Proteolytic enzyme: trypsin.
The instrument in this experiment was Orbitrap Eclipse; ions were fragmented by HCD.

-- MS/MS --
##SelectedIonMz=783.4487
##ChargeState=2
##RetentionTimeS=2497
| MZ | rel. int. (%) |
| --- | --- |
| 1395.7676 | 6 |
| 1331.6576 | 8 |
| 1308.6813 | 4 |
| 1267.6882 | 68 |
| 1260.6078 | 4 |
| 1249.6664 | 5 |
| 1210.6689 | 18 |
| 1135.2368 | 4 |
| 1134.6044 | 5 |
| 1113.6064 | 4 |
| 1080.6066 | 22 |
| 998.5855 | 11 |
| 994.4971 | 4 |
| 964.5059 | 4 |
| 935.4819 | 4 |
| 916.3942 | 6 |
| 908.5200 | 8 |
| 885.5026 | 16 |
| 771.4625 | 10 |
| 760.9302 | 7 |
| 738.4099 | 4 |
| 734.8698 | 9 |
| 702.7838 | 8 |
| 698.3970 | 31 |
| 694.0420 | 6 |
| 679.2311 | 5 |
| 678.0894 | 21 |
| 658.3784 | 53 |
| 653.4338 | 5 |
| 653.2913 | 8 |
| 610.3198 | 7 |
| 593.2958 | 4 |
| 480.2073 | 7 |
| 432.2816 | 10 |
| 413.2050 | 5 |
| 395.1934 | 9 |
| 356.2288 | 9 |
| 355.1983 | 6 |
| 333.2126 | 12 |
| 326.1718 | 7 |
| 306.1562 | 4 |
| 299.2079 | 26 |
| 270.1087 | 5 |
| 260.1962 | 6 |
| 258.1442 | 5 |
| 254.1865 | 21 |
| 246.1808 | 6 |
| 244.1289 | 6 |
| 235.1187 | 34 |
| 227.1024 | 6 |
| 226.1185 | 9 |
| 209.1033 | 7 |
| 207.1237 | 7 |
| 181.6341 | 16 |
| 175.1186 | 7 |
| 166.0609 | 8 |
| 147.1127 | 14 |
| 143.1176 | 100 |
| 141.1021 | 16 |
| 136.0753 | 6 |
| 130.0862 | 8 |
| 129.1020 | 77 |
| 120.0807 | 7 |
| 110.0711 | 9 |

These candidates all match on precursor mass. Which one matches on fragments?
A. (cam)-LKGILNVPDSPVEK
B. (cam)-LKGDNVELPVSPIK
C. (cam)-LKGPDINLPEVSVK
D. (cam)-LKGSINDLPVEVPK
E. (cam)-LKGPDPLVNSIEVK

(cam)-LKGPDINLPEVSVK, labeled C.

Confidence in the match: 90%
Explained peaks: 129.1020 = y1-H2O, 130.0862 = y1-NH3, 143.1176 = a1, 147.1127 = y1, 227.1024 = int. PE, 246.1808 = y2, 270.1087 = int. GPD, 299.2079 = b2, 326.1718 = int. PDI, 333.2126 = y3, 356.2288 = b3, 413.2050 = int. PEVS, 432.2816 = y4, 658.3784 = y6, 698.3970 = y13²⁺, 771.4625 = y7, 885.5026 = y8, 908.5200 = b8, 998.5855 = y9, 1113.6064 = y10, 1134.6044 = b10, 1210.6689 = y11, 1249.6664 = y12-H2O, 1267.6882 = y12